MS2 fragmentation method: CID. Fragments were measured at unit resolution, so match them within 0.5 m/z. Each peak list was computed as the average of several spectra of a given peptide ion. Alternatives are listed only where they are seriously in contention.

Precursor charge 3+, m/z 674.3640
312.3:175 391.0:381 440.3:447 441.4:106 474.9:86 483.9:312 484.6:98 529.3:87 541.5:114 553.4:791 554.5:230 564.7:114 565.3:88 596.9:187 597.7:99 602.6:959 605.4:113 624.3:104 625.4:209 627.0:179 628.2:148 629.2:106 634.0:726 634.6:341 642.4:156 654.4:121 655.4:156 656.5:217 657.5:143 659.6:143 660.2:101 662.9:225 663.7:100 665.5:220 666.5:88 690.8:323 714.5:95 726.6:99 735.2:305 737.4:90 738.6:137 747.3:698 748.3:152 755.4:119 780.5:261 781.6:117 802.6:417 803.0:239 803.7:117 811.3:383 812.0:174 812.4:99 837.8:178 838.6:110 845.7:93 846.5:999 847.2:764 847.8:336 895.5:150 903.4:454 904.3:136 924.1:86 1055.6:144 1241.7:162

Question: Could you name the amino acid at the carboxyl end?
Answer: Residue: arginine (R).

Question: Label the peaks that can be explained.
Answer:
mz,ion
312.3,y2
391.0,y6(2+)
440.3,y3
441.4,y3 isotope
483.9,y8(2+)
529.3,b5
541.5,y9(2+)
553.4,y4
554.5,y4 isotope
602.6,y16(3+)
605.4,y10(2+)
624.3,b6-H2O
634.0,y11(2+)
642.4,b6
690.8,y12(2+)
735.2,b14(2+)
737.4,b7-H2O
747.3,y13(2+)
755.4,b7
780.5,y6
781.6,y6 isotope
811.3,y14(2+)
846.5,y15(2+)
895.5,y7
903.4,y16(2+)
924.1,b17(2+)
1055.6,b10
1241.7,b12

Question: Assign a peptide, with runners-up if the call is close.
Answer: TDIAQLLGKDADNLLQHR (confidence 0.99)

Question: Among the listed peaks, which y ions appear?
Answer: y2, y3, y4, y6, y7, y8, y9, y10, y11, y12, y13, y14, y15 and y16.

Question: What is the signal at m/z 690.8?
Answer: m/z 690.8 is identified as y12(2+), representing the last 12 residues (LGKDADNLLQHR), charge 2+.